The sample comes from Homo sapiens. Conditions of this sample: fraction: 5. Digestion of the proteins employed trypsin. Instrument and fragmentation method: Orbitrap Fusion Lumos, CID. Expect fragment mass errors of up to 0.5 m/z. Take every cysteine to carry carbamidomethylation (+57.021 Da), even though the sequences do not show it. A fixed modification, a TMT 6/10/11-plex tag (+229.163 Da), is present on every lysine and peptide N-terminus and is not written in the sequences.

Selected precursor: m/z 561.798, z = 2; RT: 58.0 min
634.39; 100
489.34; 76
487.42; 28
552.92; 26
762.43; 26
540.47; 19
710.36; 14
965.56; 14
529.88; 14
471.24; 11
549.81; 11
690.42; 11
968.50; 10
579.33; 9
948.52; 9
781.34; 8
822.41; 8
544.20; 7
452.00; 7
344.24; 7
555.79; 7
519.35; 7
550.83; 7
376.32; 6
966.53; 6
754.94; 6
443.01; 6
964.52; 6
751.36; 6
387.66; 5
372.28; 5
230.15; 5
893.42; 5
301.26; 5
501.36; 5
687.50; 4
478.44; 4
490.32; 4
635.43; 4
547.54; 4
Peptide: AAFDQWR (prob. 99%)
Mods: only the fixed ones
Calculated monoisotopic mass: 1121.5821 Da
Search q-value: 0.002
Organism: Homo sapiens
Termini: one end was not made by the enzyme
Order not shown by the fragments: none
Fragment annotation: y3 = 489.34, y5 = 751.36, y5++ = 376.32, y6 = 822.41, b1 = 301.26, b2 = 372.28, b3 = 519.35, b4 = 634.39, b5 = 762.43, b6 = 948.52, y3-H2O = 471.24, b3-H2O = 501.36, parent-H2O++ = 552.92, y3 M+1 = 490.32, b4 M+1 = 635.43